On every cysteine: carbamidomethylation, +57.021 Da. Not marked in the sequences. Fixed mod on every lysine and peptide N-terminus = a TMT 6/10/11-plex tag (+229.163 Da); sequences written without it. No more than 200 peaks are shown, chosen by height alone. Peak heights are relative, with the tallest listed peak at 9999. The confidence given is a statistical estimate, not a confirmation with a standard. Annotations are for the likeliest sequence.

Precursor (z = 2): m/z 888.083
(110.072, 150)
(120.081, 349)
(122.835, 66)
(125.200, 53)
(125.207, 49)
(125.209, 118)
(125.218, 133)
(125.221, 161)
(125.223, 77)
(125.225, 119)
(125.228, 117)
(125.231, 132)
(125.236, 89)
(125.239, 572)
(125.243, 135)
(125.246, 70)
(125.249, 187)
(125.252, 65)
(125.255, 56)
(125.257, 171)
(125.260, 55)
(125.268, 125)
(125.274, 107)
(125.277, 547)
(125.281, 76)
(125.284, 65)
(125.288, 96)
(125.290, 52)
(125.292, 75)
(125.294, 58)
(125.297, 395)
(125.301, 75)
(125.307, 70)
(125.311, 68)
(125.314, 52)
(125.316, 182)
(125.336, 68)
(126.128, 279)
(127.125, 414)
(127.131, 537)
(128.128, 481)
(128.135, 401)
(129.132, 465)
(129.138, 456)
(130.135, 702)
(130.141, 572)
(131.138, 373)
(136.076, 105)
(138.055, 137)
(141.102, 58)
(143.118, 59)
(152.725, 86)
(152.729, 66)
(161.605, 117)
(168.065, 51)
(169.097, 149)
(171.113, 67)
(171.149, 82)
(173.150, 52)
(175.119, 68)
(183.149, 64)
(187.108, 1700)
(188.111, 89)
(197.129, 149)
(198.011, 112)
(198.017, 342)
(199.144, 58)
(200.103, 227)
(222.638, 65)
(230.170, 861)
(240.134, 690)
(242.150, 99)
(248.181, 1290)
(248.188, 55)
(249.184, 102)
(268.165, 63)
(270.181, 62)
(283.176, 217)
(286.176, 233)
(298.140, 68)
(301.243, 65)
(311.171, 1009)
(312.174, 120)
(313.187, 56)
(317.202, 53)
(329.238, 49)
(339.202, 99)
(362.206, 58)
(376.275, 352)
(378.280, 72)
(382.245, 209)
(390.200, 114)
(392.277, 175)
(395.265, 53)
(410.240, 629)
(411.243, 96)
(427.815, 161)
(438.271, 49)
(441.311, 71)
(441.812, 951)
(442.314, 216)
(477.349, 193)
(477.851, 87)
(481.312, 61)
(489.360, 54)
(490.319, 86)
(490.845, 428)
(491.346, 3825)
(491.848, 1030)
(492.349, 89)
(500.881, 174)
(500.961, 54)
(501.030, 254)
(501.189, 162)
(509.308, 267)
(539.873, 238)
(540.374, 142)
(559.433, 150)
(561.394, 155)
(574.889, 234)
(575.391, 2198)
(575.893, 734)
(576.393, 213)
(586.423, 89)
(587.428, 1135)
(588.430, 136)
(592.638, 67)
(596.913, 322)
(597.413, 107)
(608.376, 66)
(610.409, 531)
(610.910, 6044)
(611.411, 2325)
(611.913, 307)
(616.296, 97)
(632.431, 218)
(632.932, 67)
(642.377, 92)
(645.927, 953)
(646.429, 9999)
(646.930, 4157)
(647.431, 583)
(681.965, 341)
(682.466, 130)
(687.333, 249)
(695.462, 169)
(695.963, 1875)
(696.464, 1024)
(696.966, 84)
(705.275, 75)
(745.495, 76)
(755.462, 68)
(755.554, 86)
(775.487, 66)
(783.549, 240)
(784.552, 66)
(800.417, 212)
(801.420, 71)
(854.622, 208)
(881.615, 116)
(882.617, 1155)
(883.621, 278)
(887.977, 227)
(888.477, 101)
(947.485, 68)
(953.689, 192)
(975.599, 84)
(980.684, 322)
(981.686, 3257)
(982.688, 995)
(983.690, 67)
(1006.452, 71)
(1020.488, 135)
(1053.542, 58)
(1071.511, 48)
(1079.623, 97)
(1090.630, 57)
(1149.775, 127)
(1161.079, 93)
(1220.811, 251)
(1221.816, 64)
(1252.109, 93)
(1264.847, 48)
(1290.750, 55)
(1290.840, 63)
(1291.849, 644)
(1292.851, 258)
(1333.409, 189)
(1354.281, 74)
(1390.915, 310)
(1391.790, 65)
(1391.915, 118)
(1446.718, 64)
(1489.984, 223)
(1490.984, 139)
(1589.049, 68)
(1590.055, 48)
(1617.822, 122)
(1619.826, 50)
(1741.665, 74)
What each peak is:
y2 187.108
y3 286.176
b1 587.428
b3 783.549
b4 882.617
b5 981.686
b7 1149.775
b7^2 575.391
b8 1220.811
b8^2 610.910
b9 1291.849
b9^2 646.429
b10 1390.915
b10^2 695.963
b11 1489.984
b11^2 745.495
b12 1589.049
y2-H2O 169.097
y3-H2O 268.165
a1 559.433
a3 755.554
a4 854.622
a5 953.689
internal-AV-CO 143.118
internal-AV 171.113
internal-VV-CO 171.149
internal-PV 197.129
internal-VV 199.144
internal-PAA 240.134
internal-AAV 242.150
internal-AVV 270.181
internal-PAAA 311.171
internal-AAAV 313.187
internal-VPAA 339.202
internal-PVVV 395.265
internal-PAAAV 410.240
internal-PAAAVV 509.308
intact tag 230.170
tag reporter 126.128
tag reporter 127.125
tag reporter 127.131
tag reporter 128.128
tag reporter 128.135
tag reporter 129.132
tag reporter 129.138
tag reporter 130.135
tag reporter 130.141
tag reporter 131.138
y2 iso1 188.111
internal-PAAA iso1 312.174
internal-PAAAV iso1 411.243
b7^2 iso1 575.893
b7^2 iso2 576.393
b1 iso1 588.430
b8^2 iso1 611.411
b8^2 iso2 611.913
b9^2 iso1 646.930
b9^2 iso2 647.431
b10^2 iso1 696.464
b10^2 iso2 696.966
b3 iso1 784.552
b4 iso1 883.621
b5 iso1 982.688
b5 iso2 983.690
b8 iso1 1221.816
b9 iso1 1292.851
b10 iso1 1391.915
b11 iso1 1490.984
b12 iso1 1590.055
Matches:
- KPVVVPAAAVVVPA | confident
Theoretical neutral mass: 1774.1486 Da | Intensity explained: 68% | Measured neutral mass: 1774.151 Da

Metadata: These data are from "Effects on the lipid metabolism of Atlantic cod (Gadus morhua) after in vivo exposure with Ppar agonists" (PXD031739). The sample was taken from Gadus morhua. Sample details: material: liver. The peptides come from proteins digested with trypsin. Spectra were acquired by HCD fragmentation; the instrument was Q Exactive.